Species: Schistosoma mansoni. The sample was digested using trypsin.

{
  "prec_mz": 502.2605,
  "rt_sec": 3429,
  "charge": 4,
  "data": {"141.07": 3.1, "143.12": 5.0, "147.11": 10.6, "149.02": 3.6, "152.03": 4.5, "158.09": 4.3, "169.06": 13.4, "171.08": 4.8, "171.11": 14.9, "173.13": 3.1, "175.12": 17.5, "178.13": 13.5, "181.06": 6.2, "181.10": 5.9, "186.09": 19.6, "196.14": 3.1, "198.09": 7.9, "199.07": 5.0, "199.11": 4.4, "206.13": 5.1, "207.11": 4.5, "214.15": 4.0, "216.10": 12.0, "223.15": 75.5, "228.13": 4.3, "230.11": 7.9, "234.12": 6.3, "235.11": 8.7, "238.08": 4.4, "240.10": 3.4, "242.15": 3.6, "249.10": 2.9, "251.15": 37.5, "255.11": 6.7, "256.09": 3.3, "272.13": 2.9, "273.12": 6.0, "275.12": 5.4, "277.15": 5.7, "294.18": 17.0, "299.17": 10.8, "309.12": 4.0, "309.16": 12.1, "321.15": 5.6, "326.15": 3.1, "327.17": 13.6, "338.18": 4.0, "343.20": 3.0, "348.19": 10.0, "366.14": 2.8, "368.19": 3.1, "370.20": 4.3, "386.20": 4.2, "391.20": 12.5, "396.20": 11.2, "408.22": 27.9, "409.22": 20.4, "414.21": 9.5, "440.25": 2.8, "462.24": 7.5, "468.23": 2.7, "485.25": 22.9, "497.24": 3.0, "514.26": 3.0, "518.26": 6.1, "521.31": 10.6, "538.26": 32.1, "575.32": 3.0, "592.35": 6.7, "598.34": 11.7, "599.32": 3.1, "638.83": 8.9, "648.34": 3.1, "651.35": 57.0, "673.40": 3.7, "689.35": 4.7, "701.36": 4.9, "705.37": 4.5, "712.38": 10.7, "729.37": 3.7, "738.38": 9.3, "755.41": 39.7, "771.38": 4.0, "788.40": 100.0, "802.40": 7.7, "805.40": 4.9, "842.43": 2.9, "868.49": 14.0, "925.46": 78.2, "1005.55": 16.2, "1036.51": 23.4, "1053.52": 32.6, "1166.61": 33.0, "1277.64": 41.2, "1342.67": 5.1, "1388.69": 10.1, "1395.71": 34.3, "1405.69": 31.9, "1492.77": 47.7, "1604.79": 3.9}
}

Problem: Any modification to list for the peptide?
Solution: No modification to report.

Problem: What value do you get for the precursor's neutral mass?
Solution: With 1.00728 as the proton mass, (m/z − 1.00728) × 4 = 2005.013 Da.

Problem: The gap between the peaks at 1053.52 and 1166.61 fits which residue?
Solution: A difference of 113.09 is observed; it matches leucine or isoleucine (L/I), residue mass 113.08.

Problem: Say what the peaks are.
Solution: 175.12 is y1, 338.18 is y2, 409.22 is y3, 538.26 is y4, 651.35 is y5, 788.40 is y6, 925.46 is y7, 309.16 is y7+++, 1053.52 is y8, 1166.61 is y9, 1395.71 is y11, 1492.77 is y12, 171.11 is b2, 299.17 is b3, 386.20 is b4, 514.26 is b5, 158.09 is y1-NH3, 321.15 is y2-NH3, 771.38 is y6-NH3, 518.26 is y8-H2O++, 1277.64 is y10-NH3, 638.83 is y10-H2O++, 689.35 is y11-H2O++, 802.40 is y13-NH3++, 368.19 is b4-H2O, 497.24 is b5-NH3, 143.12 is a2, 181.10 is int. PT-H2O, 186.09 is int. GQ, 198.09 is int. QS-H2O, 199.11 is int. PT, 207.11 is int. AY-CO, 214.15 is int. QL-CO, 216.10 is int. QS, 223.15 is int. HL-CO, 230.11 is int. TQ, 235.11 is int. AY, 242.15 is int. QL, 251.15 is int. HL, 255.11 is int. GQS-H2O, 273.12 is int. GQS, 275.12 is int. HH, 327.17 is int. QPT, 343.20 is int. TQL, 440.25 is int. PTQL, 705.37 is int. PTQLQH

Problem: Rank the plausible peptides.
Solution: {"LGQSQPTQLQHHLEAYR": "very strong, 99%"}

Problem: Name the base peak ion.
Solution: At m/z 788.40 the ion is y6, which denotes the last 6 residues (HLEAYR), charge 1+.

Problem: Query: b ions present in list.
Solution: b2, b3, b4 and b5.

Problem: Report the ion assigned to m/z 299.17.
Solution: m/z 299.17 is due to b3, that is, the first 3 residues (LGQ), charge 1+.

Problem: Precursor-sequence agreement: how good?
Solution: The computed m/z is 502.2605; the error is therefore 0.0 ppm.